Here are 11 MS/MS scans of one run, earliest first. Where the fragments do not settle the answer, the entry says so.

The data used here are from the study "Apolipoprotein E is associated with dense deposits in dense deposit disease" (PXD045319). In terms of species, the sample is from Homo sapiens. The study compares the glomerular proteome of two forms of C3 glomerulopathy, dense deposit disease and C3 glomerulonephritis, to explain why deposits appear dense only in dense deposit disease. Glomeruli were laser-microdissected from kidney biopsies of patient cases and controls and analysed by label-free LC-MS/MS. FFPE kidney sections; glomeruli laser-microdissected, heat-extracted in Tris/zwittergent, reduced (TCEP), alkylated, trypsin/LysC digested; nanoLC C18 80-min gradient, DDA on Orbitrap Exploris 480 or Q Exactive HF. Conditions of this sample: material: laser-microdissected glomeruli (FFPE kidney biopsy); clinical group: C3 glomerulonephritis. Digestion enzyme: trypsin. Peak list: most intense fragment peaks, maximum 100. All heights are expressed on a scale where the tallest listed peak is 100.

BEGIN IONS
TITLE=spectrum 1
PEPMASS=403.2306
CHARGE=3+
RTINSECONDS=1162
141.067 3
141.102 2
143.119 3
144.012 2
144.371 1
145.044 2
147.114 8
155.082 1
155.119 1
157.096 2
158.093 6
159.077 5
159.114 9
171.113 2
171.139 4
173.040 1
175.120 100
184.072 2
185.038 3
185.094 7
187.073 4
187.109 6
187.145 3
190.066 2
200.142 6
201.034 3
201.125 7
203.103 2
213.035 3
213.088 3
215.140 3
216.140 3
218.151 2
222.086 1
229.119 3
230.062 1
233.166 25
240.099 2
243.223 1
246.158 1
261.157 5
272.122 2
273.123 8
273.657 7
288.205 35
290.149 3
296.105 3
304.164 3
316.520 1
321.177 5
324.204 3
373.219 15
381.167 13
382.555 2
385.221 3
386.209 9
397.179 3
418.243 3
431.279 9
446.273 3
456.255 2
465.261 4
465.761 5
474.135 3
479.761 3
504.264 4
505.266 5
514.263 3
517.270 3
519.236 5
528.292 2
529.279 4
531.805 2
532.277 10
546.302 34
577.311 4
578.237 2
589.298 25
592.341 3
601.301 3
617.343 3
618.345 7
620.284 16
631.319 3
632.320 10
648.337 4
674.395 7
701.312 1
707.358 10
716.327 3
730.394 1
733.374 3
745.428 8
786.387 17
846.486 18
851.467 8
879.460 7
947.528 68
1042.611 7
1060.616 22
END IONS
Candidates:
1) FLTTAKDK[Methyl]NR 85%
2) something else 15%
Theoretical neutral mass: 1206.6721 Da
Share of listed intensity explained: 51%
Bond coverage: 8 of 9
Neutral mass: 1206.670 Da
Order not fixed by the main ion series: K8-N9
Fragment matches: 175.120 is y1, 947.528 is y8, 546.302 is y4, 233.166 is a2, 1060.616 is y9, 846.486 is y7, 373.219 is y6(2+), 431.279 is y3, 745.428 is y6, 1042.611 is y9-18, 674.395 is y5, 185.094 is internal TT-18, 273.657 is y4(2+), 200.142 is internal AK, 158.093 is y1-17, 261.157 is b2, 465.761 is y8-17(2+), 465.261 is y8-18(2+), 529.279 is y4-17, 216.140 is y3(2+), 187.145 is internal LT-28, 215.140 is internal LT, 528.292 is y4-18, 203.103 is internal TT

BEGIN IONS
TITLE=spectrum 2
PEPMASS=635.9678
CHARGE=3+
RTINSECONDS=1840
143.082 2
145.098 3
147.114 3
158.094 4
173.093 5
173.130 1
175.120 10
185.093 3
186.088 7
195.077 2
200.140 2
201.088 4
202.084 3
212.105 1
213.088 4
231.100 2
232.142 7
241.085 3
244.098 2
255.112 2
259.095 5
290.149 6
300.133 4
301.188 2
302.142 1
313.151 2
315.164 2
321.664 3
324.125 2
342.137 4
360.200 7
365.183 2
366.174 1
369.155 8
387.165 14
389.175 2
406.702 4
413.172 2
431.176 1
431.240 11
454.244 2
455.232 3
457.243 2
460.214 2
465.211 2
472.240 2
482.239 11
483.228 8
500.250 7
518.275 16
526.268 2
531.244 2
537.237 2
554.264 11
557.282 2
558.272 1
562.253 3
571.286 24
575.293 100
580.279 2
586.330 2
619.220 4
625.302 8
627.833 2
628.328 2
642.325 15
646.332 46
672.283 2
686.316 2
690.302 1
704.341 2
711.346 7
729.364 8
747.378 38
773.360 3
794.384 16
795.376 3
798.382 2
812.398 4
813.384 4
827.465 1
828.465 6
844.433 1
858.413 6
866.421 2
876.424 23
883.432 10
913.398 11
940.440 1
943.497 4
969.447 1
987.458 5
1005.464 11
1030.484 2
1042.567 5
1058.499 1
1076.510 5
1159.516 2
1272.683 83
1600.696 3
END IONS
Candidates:
1) [Carbamidomethyl]-AGNSLAASTAEETAGSAQGR 65%
2) something else 35%
Neutral mass: 1904.882 Da
Fragment matches: 575.293 is y6, 646.332 is y7, 747.378 is y8, 571.286 is b6, 876.424 is y9, 518.275 is y5, 642.325 is b7, 387.165 is b4, 482.239 is b5-18, 431.240 is y4, 1005.464 is y10, 554.264 is b6-17, 883.432 is b10-18, 175.120 is y1, 369.155 is b4-18, 625.302 is b7-17, 729.364 is b8, 483.228 is b5-17, 186.088 is b2, 360.200 is y3, 232.142 is y2, 711.346 is b8-18, 500.250 is b5, 858.413 is y9-18, 1076.510 is y11, 987.458 is y10-18, 259.095 is internal EE, 173.093 is internal TA, 300.133 is b3, 201.088 is internal AE, 812.398 is b9-18, 213.088 is internal ET-18, 158.094 is a2, 813.384 is b9-17, 145.098 is internal TA-28, 241.085 is internal EE-18, 795.376 is y17-17(2+), 202.084 is internal NS, 143.082 is internal AA, 1030.484 is b11, 231.100 is internal ET, 557.282 is y6-18, 580.279 is y12-18(2+), 365.183 is y8-18(2+), 628.328 is y7-18, 1159.516 is b12, 1058.499 is y11-18, 558.272 is y6-17

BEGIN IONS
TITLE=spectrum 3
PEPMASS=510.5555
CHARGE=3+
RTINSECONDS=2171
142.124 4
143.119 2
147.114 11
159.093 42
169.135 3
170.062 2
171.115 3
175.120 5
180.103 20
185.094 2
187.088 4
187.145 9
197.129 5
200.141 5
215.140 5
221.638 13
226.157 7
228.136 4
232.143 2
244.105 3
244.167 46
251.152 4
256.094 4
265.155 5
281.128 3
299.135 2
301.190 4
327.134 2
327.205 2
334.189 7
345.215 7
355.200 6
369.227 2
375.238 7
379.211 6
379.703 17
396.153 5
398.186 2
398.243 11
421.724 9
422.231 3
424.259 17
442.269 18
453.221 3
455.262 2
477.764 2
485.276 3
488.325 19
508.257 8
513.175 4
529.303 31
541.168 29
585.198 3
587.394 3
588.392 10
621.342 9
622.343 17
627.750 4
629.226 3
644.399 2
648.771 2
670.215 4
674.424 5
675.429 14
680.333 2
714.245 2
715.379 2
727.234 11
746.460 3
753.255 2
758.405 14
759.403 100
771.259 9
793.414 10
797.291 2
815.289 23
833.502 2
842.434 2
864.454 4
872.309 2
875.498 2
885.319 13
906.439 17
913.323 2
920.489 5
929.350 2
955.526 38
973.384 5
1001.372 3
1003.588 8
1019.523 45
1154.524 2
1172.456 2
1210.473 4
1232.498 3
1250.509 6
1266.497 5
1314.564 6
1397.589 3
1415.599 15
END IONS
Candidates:
1) ITC[Carbamidomethyl]TEEGWSPTPK + an aluminium ion in place of three protons (+23.958 Da) (site open) 90%
Neutral mass: 1528.645 Da
Fragment matches: 244.167 is y2, 159.093 is imm. W, 529.303 is y5, 815.289 is b7, 442.269 is y4, 424.259 is y4-18, 221.638 is y4(2+), 147.114 is y1, 187.145 is a2, 345.215 is y3, 226.157 is y2-18, 265.155 is y5(2+), 197.129 is b2-18, 215.140 is b2, 1001.372 is b8, 629.226 is b5, 715.379 is y6, 327.205 is y3-18

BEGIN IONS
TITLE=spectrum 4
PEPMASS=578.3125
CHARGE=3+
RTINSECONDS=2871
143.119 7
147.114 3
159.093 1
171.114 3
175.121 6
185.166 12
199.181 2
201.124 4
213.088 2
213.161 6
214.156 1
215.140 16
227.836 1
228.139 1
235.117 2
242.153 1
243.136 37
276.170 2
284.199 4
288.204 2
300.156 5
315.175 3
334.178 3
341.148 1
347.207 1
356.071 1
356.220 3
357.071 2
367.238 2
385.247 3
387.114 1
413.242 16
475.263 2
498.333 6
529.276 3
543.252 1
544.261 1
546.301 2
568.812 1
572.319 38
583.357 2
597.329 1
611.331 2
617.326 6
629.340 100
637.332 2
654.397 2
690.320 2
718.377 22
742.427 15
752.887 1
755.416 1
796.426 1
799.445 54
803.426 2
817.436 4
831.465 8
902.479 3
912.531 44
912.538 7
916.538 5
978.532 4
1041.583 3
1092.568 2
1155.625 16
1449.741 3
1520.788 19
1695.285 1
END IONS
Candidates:
1) VLAGDK[Carbamidomethyl]NFITAEELR 65%
2) VLAGD[Carbamidomethyl]KNFITAEELR 10%
3) something else 25%
These differ only in where the modification sits.
Neutral mass: 1731.916 Da
Fragment matches for the leading candidate: 718.377 is y6, 1520.788 is y13, 185.166 is a2, 831.465 is y7, 617.326 is y5, 213.161 is b2, 175.121 is y1, 284.199 is b3, 817.436 is y14(2+), 978.532 is y8, 902.479 is b8, 1449.741 is y12, 288.204 is y2, 1092.568 is y9, 242.153 is internal LAG, 755.416 is b7

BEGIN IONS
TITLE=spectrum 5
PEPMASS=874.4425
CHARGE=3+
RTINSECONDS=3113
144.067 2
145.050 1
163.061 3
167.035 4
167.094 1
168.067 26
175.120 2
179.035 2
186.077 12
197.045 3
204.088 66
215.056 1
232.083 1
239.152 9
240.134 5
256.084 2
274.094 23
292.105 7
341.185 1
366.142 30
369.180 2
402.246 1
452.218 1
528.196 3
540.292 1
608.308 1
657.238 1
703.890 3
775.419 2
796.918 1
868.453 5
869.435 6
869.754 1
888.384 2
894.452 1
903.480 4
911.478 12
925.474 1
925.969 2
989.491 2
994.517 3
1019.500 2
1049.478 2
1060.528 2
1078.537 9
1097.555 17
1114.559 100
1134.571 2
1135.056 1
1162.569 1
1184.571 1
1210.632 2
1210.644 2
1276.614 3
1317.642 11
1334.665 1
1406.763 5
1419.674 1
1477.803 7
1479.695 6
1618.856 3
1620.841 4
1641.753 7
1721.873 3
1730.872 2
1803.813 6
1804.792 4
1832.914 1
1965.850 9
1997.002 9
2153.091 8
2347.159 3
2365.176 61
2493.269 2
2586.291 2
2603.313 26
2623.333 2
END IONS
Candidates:
1) QKPDGVFQEDAPVIH[Carbamidomethyl]QEMIGGLR 90%
Theoretical neutral mass: 2620.3068 Da
Share of listed intensity explained: 27%
Bond coverage: 16 of 22
Neutral mass: 2620.306 Da
Order not fixed by the main ion series: G5-V6, P12-V13, E17-I19, G20-L22
Fragment matches: 2365.176 is y21, 1097.555 is y9, 1997.002 is y17, 239.152 is b2-18, 2153.091 is y19, 1477.803 is y13, 240.134 is b2-17, 1406.763 is y12, 868.453 is prec-18(3+), 903.480 is y8, 2347.159 is y21-18, 1721.873 is y15, 703.890 is y12(2+), 1134.571 is y20(2+), 775.419 is y7, 2493.269 is y22, 1210.632 is y10, 369.180 is internal PDGV, 925.969 is y16(2+) iso1, 175.120 is y1, 341.185 is internal KPD, 402.246 is y4, 608.308 is b6-17, 452.218 is b4-17, 796.918 is y14(2+), 925.474 is y16(2+), 1832.914 is y16-17

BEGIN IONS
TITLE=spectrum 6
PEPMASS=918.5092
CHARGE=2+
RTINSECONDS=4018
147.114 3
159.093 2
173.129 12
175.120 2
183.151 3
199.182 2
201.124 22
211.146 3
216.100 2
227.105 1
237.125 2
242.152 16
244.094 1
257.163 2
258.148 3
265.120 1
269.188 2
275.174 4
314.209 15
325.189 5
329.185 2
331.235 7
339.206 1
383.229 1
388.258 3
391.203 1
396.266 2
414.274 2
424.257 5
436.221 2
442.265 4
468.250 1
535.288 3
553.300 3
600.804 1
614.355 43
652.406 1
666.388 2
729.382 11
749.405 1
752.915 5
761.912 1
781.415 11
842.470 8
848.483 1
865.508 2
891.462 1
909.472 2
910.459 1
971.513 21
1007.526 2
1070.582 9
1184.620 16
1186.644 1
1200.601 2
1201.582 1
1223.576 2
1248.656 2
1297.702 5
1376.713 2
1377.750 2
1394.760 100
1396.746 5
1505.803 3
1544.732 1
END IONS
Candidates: no confident match
Neutral mass: 1835.004 Da

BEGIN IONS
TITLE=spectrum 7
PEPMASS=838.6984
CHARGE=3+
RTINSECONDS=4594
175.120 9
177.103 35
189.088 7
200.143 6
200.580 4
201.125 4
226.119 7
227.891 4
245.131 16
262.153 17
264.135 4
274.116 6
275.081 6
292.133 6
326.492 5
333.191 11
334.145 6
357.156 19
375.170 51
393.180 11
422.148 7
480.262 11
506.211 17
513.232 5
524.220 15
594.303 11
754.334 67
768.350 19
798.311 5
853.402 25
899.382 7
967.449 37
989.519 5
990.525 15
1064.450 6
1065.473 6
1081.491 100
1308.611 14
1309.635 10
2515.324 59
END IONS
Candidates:
1) [Carbamidomethyl]-FSTMPFMFC[Carbamidomethyl]NINNVC[Carbamidomethyl]NFASR 75%
2) something else 25%
Neutral mass: 2513.073 Da
Fragment matches: 1081.491 is y9, 754.334 is y6, 375.170 is b3-18, 967.449 is y8, 177.103 is a1, 853.402 is y7, 768.350 is b6, 262.153 is y2, 506.211 is b4-18, 245.131 is internal PF, 524.220 is b4, 1308.611 is y11, 480.262 is y4, 393.180 is b3, 594.303 is y5, 333.191 is y3, 175.120 is y1, 899.382 is b7, 189.088 is internal ST, 274.116 is b2-18, 292.133 is b2, 275.081 is internal C[Carbamidomethyl]N, 264.135 is a2

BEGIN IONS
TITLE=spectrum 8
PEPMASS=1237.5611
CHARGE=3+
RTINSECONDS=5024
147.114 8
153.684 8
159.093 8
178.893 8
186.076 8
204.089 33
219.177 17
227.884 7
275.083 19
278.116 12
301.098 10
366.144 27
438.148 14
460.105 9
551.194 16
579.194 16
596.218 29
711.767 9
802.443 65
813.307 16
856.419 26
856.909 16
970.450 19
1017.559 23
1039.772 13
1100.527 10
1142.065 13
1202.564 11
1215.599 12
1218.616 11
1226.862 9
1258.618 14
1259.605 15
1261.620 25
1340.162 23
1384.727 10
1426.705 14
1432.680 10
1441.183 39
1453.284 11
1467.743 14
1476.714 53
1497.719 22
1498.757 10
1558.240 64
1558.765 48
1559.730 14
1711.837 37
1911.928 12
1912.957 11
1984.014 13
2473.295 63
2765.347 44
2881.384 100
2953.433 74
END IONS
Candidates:
1) GTC[Carbamidomethyl]NYYAN[Deamidated]SYSFWLATVDVSDMFSKPQSETLK 85%
2) something else 15%
Theoretical neutral mass: 3709.6593 Da
Share of listed intensity explained: 50%
Bond coverage: 11 of 31
Neutral mass: 3709.661 Da
Order not fixed by the main ion series: G1-Y5, N8-S9, S11-A15, T16-V17, D18-V19, S20-F23, S24-K25, P26-L31
Fragment matches: 2881.384 is y25, 802.443 is y7, 1558.240 is y27(2+), 1476.714 is y26(2+), 1441.183 is y25(2+), 1711.837 is y15, 596.218 is b5, 856.419 is y15(2+), 1017.559 is y9, 1340.162 is y23(2+), 1497.719 is y13, 275.083 is internal C[Carbamidomethyl]N, 813.307 is b7-17, 579.194 is b5-17, 438.148 is internal C[Carbamidomethyl]NY, 1258.618 is y22(2+), 278.116 is internal NY, 1911.928 is y17, 301.098 is b3-18, 1432.680 is y25-17(2+), 147.114 is y1, 159.093 is imm. W

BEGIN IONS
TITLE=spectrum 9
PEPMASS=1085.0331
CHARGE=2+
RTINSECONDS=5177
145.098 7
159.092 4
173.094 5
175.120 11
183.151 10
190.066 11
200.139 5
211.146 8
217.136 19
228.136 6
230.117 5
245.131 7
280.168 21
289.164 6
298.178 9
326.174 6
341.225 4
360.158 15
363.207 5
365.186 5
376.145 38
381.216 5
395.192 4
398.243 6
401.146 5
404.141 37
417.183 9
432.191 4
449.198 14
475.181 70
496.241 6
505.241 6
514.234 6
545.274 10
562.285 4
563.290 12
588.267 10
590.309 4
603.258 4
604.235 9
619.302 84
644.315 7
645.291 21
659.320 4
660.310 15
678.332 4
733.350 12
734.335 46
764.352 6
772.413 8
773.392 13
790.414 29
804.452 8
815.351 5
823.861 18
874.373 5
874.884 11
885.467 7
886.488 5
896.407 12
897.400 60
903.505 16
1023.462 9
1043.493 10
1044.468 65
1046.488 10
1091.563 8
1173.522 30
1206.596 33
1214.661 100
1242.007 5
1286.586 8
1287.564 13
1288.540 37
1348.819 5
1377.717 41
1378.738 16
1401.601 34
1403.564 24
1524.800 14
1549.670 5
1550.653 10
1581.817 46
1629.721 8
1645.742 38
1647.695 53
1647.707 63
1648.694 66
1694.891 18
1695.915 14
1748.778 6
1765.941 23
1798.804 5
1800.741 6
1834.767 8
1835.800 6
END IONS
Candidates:
1) [Carbamidomethyl]-C[Carbamidomethyl]WALGFYPAEITLTWQR 70%
2) something else 30%
Neutral mass: 2168.052 Da
Fragment matches: 1214.661 is y10, 475.181 is b3, 1581.817 is y13, 1377.717 is y11, 376.145 is a2, 404.141 is b2, 1765.941 is y15, 645.291 is b5, 1694.891 is y14, 1524.800 is y12, 190.066 is a1, 175.120 is y1, 588.267 is b4, 804.452 is y6, 159.092 is imm. W, 590.309 is y4

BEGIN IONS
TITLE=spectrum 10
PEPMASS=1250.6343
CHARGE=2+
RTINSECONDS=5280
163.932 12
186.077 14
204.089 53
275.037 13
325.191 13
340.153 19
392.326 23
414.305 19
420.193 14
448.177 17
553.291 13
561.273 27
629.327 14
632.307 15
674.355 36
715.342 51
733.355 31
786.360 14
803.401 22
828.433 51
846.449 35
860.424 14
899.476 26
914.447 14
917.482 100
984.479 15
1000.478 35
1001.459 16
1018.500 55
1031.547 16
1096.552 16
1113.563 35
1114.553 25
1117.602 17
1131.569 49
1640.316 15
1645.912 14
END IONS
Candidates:
1) ADNFLLENTLPAQSTFTLAISAY 90%
Theoretical neutral mass: 2499.2533 Da
Share of listed intensity explained: 39%
Bond coverage: 7 of 22
Neutral mass: 2499.254 Da
Order not fixed by the main ion series: A1-F4, N8-T9, P11-I20, S21-Y23
Fragment matches: 1018.500 is b9, 1131.569 is b10, 674.355 is b6, 1113.563 is b10-18, 1000.478 is b9-18, 561.273 is b5, 1114.553 is b10-17, 803.401 is b7, 340.153 is y3, 448.177 is b4, 1001.459 is b9-17, 632.307 is internal PAQSTF, 786.360 is b7-17, 420.193 is a4

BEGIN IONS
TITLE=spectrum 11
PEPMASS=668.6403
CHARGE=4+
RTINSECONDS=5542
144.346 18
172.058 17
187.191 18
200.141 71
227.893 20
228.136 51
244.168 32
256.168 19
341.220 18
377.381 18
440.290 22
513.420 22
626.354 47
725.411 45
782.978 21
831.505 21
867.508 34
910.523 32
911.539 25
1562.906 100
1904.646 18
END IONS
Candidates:
1) [Carbamidomethyl]-GLLVGEILSAVLSQEGINILTHLPK 40%
2) something else 60%
Neutral mass: 2670.532 Da
Fragment matches: 1562.906 is y14, 200.141 is a2, 228.136 is b2, 626.354 is b6, 725.411 is y13(2+), 910.523 is y17(2+), 244.168 is y2, 440.290 is b4, 341.220 is b3